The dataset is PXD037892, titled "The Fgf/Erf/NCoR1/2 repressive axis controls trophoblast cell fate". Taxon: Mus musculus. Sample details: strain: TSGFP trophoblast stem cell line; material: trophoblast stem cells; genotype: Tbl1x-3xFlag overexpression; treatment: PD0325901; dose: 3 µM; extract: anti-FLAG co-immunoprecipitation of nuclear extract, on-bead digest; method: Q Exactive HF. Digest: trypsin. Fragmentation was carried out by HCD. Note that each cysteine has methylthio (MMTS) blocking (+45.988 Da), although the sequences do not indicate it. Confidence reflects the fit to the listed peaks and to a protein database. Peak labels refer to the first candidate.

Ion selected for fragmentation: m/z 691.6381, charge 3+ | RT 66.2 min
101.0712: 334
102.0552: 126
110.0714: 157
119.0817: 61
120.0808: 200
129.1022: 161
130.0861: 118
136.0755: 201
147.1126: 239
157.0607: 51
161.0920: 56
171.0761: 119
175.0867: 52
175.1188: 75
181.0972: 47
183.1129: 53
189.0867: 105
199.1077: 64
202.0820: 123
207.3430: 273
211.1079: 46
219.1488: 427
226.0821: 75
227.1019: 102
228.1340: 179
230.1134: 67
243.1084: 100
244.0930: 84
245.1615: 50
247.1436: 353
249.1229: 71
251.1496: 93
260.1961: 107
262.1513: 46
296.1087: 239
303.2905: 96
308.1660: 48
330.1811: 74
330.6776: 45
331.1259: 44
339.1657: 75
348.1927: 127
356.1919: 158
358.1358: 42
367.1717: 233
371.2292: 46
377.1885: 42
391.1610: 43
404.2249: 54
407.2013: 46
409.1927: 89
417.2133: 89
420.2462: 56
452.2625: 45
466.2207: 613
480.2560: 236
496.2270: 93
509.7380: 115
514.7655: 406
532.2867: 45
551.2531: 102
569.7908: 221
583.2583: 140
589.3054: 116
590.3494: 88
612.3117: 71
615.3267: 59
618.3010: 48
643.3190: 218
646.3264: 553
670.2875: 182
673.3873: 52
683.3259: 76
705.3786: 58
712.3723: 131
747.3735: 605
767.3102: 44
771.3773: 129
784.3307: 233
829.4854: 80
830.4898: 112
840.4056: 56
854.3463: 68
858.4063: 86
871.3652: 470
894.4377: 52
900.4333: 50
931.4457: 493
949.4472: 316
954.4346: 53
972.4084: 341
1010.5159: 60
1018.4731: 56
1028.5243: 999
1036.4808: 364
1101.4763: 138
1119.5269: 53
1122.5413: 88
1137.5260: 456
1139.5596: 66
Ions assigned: 147.1126 -> y1, 296.1087 -> y2, 409.1927 -> y3, 496.2270 -> y4, 583.2583 -> y5, 670.2875 -> y6, 784.3307 -> y7, 871.3652 -> y8, 972.4084 -> y9, 230.1134 -> b2, 367.1717 -> b3, 480.2560 -> b4, 643.3190 -> b5, 771.3773 -> b6, 858.4063 -> b7, 551.2531 -> b9(2+), 129.1022 -> y1-H2O, 130.0861 -> y1-NH3, 767.3102 -> y7-NH3, 854.3463 -> y8-NH3, 175.0867 -> b3-H2O(2+), 377.1885 -> b6-H2O(2+), 840.4056 -> b7-H2O, 954.4346 -> b8-H2O, 452.2625 -> a4, 615.3267 -> a5, 331.1259 -> internal-SNE, 101.0712 -> imm(Q), 102.0552 -> imm(E), 110.0714 -> imm(H), 136.0755 -> imm(Y)
Interpretation: TQHLYQSNETSNSSSICK
Chance of being right: 99%
Other contenders: nothing close
Formula: C83H133N25O33S2; Theoretical neutral mass: 2071.8939 Da; Precursor mass error: -0.7 ppm; Source protein: Histone-lysine N-methyltransferase SETD5 (Setd5, Q5XJV7); Measured neutral mass: 2071.892 Da; Order not shown by the fragments: T1-Q2, N8-E9